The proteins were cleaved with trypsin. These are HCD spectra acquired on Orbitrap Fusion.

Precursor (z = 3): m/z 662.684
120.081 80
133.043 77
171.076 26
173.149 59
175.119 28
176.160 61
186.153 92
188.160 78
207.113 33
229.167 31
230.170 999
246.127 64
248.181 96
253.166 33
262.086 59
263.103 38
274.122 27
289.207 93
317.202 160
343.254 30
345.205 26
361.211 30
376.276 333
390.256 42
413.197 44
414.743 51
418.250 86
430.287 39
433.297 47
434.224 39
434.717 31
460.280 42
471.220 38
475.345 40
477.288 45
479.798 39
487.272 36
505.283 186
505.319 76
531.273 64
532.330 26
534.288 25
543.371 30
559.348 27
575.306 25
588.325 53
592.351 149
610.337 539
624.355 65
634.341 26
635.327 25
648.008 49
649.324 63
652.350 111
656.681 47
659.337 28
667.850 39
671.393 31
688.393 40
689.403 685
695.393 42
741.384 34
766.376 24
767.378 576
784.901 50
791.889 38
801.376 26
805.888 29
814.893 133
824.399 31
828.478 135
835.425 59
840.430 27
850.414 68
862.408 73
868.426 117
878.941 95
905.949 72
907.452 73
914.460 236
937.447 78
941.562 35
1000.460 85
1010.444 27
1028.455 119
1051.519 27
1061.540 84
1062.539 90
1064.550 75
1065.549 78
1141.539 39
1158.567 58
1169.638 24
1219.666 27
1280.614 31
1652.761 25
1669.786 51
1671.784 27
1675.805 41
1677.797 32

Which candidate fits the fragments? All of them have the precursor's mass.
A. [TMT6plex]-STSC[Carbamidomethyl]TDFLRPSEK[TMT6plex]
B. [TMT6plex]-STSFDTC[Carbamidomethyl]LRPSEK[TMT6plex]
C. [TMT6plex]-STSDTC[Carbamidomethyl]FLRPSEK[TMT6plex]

(B)
Looking at matched b and y ions, we get 17 for A, 23 for B and 17 for C.

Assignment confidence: 99%
Ion assignments: 376.276 (y(1)); 505.319 (y(2)); 253.166 (y(2) 2+); 592.351 (y(3)); 689.403 (y(4)); 345.205 (y(4) 2+); 479.798 (y(6) 2+); 1219.666 (y(8)); 610.337 (y(8) 2+); 667.850 (y(9) 2+); 741.384 (y(10) 2+); 784.901 (y(11) 2+); 835.425 (y(12) 2+); 317.202 (b(1)); 418.250 (b(2)); 505.283 (b(3)); 652.350 (b(4)); 767.378 (b(5)); 868.426 (b(6)); 1028.455 (b(7)); 1141.539 (b(8)); 649.324 (b(9) 2+); 805.888 (b(12) 2+); 671.393 (y(4)-H2O); 828.478 (y(5)-NH3); 414.743 (y(5)-NH3 2+); 941.562 (y(6)-NH3); 659.337 (y(9)-NH3 2+); 487.272 (b(3)-H2O); 634.341 (b(4)-H2O); 850.414 (b(6)-H2O); 1010.444 (b(7)-H2O); 1280.614 (b(9)-NH3); 289.207 (a(1)); 390.256 (a(2)); 477.288 (a(3)); 624.355 (a(4)); 840.430 (a(6)); 1000.460 (a(7)); 656.681 (p-H2O 3+); 246.127 (C[Carbamidomethyl]L-CO internal); 262.086 (TC[Carbamidomethyl] internal); 263.103 (FD internal); 274.122 (C[Carbamidomethyl]L internal); 531.273 (TC[Carbamidomethyl]LR internal); 120.081 (immonium F); 133.043 (immonium C(cam)); 230.170 (intact tag)